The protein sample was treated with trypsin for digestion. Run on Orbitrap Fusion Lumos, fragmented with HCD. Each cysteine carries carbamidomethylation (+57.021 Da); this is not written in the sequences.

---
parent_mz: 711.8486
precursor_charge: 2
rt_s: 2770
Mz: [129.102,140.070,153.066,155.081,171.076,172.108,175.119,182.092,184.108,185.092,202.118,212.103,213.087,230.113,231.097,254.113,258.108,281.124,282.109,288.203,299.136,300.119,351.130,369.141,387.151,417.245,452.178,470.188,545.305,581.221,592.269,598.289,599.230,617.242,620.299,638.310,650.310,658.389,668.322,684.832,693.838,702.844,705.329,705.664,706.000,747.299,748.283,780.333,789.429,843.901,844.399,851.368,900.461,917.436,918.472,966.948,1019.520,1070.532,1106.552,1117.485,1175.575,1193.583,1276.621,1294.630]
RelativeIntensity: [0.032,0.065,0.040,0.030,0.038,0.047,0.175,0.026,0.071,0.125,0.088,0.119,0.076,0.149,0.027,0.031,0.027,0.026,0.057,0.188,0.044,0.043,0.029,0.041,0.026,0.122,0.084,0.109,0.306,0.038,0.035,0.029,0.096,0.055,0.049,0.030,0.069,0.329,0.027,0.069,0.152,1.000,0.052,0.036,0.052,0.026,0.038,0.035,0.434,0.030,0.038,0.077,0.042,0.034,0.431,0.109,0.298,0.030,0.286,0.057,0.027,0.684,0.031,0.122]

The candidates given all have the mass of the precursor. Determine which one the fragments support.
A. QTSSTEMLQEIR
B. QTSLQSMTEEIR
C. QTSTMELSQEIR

The answer is A, QTSSTEMLQEIR. b and y ions with a match: 12 for A, 7 for B and 8 for C.

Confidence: 99%
Annotated peaks:
175.119,y1
288.203,y2
417.245,y3
545.305,y4
658.389,y5
789.429,y6
918.472,y7
1019.520,y8
1106.552,y9
1193.583,y10
1294.630,y11
230.113,b2
900.461,y7-H2O
1175.575,y10-H2O
1276.621,y11-H2O
212.103,b2-H2O
213.087,b2-NH3
299.136,b3-H2O
300.119,b3-NH3
387.151,b4-NH3
617.242,b6-NH3
747.299,b7-H2O
748.283,b7-NH3
1117.485,b10-H2O
202.118,a2
702.844,prec-H2O++
231.097,internal TE
258.108,internal QE